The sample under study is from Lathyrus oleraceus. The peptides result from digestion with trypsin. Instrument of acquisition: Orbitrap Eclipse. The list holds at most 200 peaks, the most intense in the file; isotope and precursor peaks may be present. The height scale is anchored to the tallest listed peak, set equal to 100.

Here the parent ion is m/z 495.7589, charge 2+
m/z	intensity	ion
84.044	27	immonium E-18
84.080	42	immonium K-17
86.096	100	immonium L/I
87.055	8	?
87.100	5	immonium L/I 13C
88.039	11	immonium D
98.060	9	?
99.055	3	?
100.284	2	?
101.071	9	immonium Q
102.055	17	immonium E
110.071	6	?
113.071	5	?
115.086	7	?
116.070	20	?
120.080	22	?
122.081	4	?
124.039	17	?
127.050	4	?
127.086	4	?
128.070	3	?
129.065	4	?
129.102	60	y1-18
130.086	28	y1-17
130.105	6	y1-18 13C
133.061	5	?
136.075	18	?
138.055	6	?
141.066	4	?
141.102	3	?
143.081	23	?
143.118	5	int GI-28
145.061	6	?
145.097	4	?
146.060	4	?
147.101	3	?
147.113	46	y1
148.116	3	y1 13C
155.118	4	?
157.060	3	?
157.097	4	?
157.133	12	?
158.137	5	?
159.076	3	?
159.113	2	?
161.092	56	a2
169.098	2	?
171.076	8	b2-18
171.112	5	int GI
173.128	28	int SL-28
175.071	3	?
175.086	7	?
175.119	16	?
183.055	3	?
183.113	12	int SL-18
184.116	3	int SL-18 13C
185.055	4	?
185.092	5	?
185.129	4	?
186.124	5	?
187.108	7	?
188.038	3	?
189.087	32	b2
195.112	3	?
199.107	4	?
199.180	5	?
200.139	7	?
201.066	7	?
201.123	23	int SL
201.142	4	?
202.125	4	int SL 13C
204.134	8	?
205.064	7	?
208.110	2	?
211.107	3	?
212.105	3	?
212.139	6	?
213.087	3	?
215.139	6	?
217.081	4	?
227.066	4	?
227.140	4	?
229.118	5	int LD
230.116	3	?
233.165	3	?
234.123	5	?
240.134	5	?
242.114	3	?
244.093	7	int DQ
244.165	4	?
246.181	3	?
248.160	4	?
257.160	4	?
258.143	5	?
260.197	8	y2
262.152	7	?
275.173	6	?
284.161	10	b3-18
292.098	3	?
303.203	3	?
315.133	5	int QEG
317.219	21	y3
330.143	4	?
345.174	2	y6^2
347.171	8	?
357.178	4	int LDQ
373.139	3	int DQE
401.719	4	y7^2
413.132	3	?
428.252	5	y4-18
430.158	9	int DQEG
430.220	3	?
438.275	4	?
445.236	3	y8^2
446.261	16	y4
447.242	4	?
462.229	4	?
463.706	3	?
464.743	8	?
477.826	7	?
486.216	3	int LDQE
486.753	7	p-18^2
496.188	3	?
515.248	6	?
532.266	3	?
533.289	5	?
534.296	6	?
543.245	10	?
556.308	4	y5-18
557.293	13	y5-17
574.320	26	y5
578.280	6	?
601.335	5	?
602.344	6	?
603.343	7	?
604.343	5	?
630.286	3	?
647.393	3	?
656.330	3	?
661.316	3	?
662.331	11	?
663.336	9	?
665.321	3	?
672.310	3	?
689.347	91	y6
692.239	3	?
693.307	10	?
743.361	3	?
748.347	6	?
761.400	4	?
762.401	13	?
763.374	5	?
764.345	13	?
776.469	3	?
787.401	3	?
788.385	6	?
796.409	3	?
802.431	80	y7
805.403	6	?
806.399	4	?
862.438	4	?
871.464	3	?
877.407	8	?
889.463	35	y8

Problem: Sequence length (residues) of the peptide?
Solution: 9 residues long.

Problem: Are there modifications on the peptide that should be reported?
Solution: No modification to report.

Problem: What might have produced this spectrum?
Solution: TSLDQEGIK [secure]

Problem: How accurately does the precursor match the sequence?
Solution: From the calculated m/z, 495.7587, an error of +0.3 ppm follows.

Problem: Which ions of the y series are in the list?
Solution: y1, y2, y3, y4, y5, y6, y7 and y8.

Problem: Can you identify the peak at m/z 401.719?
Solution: The annotation at m/z 401.719 is y7^2, which stands for the last 7 residues (LDQEGIK), charge 2+.